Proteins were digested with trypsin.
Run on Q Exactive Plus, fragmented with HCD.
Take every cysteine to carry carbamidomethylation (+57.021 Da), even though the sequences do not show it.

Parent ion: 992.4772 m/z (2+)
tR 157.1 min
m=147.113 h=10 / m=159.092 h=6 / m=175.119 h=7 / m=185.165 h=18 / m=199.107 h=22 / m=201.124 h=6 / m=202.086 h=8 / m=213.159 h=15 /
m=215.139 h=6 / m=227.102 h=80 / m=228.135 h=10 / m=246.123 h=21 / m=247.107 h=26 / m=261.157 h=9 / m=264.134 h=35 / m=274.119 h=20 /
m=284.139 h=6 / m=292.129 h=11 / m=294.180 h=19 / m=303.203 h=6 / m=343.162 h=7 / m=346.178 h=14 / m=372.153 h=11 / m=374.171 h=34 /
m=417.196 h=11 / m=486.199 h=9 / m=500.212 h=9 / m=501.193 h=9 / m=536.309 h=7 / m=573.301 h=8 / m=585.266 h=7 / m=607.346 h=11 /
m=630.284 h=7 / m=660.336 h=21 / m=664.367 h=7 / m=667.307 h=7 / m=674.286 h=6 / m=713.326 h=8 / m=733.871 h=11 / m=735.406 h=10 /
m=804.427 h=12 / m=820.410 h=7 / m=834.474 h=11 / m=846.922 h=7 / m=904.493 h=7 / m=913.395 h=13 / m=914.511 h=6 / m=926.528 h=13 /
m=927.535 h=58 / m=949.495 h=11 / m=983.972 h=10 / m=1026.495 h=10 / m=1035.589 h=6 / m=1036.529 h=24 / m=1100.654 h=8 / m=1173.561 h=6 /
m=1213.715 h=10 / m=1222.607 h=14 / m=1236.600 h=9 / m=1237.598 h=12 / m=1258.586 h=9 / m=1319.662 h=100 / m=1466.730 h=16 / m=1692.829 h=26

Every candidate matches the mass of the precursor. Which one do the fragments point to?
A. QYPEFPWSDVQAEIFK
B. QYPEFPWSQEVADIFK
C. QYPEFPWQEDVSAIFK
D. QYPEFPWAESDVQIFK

A
Match counts for b and y ions: 16 for A, 12 for B, 11 for C and 11 for D.

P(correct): 0.99
Matched peaks: 147.113 (y1) | 159.092 (imm W) | 199.107 (int. PE-CO) | 227.102 (int. PE) | 228.135 (int. VQ) | 261.157 (int. IF) | 264.134 (a2) | 274.119 (b2-H2O) | 284.139 (int. PW) | 292.129 (b2) | 294.180 (y2) | 343.162 (int. DVQ) | 372.153 (b3-NH3) | 374.171 (int. PEF) | 486.199 (int. PWSD) | 500.212 (b4-H2O) | 501.193 (b4-NH3) | 536.309 (y4) | 585.266 (int. PWSDV) | 607.346 (y5) | 660.336 (y11++) | 713.326 (int. PWSDVQ) | 733.871 (y12++) | 735.406 (y6) | 834.474 (y7) | 846.922 (y14++) | 949.495 (y8) | 983.972 (parent-NH3++) | 1036.529 (y9) | 1222.607 (y10) | 1319.662 (y11) | 1466.730 (y12) | 1692.829 (y14)